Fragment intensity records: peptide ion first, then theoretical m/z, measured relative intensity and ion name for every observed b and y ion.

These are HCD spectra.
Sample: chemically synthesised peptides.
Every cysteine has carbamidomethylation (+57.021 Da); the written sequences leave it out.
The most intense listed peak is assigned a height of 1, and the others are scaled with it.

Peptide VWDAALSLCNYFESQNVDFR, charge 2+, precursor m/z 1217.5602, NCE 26
(175.119 0.18) y1
(286.155 0.16) b2
(322.187 1.00) y2
(401.182 0.75) b3
(437.214 0.78) y3
(472.219 0.47) b4
(536.283 0.12) y4
(543.256 0.78) b5
(650.326 0.55) y5
(656.340 0.57) b6
(743.372 0.14) b7
(778.384 0.14) y6
(856.456 0.16) b8
(865.416 0.94) y7
(994.459 0.49) y8
(1141.527 0.78) y9
(1304.591 0.39) y10
(1418.634 0.35) y11
(1578.664 0.84) y12
(1691.748 0.33) y13
(1778.780 0.75) y14

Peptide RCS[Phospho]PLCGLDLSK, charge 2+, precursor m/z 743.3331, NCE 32
(147.113 0.46) y1
(234.145 1.00) y2
(317.139 0.46) b2
(347.229 0.59) y3
(456.167 0.04) b7^2+
(462.256 0.37) y4
(484.137 0.18) b3
(570.222 0.06) b9^2+
(575.340 0.08) y5
(632.361 0.30) y6
(792.392 0.27) y7
(854.305 0.24) b6
(911.326 0.21) b7
(1002.529 0.83) y9
(1024.410 0.23) b8
(1139.437 0.81) b9
(1252.521 0.20) b10
(1339.553 0.06) b11

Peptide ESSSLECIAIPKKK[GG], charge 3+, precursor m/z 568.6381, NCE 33
(217.082 0.04) b2
(261.156 0.07) y1
(307.703 0.08) y4^2+
(364.245 0.01) y5^2+
(389.251 0.14) y2
(456.305 0.02) y7^2+
(517.346 0.04) y3
(536.321 0.20) y8^2+
(600.842 0.35) y9^2+
(614.398 1.00) y4
(657.384 0.17) y10^2+
(700.900 0.10) y11^2+
(727.482 0.18) y5
(744.416 0.07) y12^2+
(787.932 0.02) y13^2+
(798.520 0.32) y6
(911.604 0.10) y7
(1071.634 0.06) y8
(1200.677 0.02) y9

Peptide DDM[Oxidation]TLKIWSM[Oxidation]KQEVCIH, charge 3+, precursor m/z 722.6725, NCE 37
(156.077 1.00) y1
(231.061 0.08) b2
(269.161 0.11) y2
(378.097 0.07) b3
(429.191 0.10) y3
(479.144 0.05) b4
(528.260 0.06) y4
(592.228 0.02) b5
(657.302 0.06) y5
(785.361 0.03) y6
(833.407 0.04) b7
(844.437 0.02) y13^2+
(913.456 0.03) y7

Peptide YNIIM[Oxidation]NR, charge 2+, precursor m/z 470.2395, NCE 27
(175.119 0.03) y1
(275.144 0.02) y4^2+
(278.114 1.00) b2
(289.162 0.09) y2
(331.686 0.07) y5^2+
(388.708 0.02) y6^2+
(391.198 0.14) b3
(436.197 0.55) y3
(549.281 0.88) y4
(662.365 0.88) y5
(776.408 0.36) y6

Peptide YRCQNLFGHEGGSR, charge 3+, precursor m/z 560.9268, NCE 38
(175.119 0.23) y1
(304.634 0.03) b4^2+
(319.172 0.04) y3
(320.172 0.10) b2
(321.651 0.44) y6^2+
(350.162 0.17) y7^2+
(361.656 0.17) b5^2+
(376.194 0.91) y4
(418.198 0.06) b6^2+
(423.696 0.07) y8^2+
(480.202 0.06) b3
(505.237 1.00) y5
(520.243 0.01) b8^2+
(537.260 0.02) y10^2+
(588.772 0.03) b9^2+
(608.261 0.23) b4
(642.295 0.30) y6
(653.293 0.02) b10^2+
(681.304 0.05) y12^2+
(681.804 0.01) b11^2+
(699.317 0.91) y7
(710.315 0.02) b12^2+
(722.304 0.93) b5
(835.388 0.29) b6
(846.385 0.46) y8
(959.469 0.04) y9
(982.456 0.13) b7
(1039.478 0.34) b8
(1073.512 0.02) y10

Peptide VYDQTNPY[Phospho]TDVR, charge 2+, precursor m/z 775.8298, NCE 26
(175.119 0.05) y1
(263.139 0.13) b2
(274.187 0.21) y2
(378.166 0.09) b3
(389.214 0.02) y3
(415.676 0.05) y6^2+
(472.697 0.01) y7^2+
(490.262 0.03) y4
(506.225 0.07) b4
(523.221 0.02) y8^2+
(587.250 0.03) y9^2+
(607.272 0.09) b5
(644.764 0.06) y10^2+
(721.315 0.11) b6
(726.296 0.04) y11^2+
(733.292 0.03) y5
(830.344 1.00) y6
(944.387 0.43) y7
(1045.435 0.27) y8
(1173.494 0.02) y9
(1277.472 0.02) b10
(1288.521 0.17) y10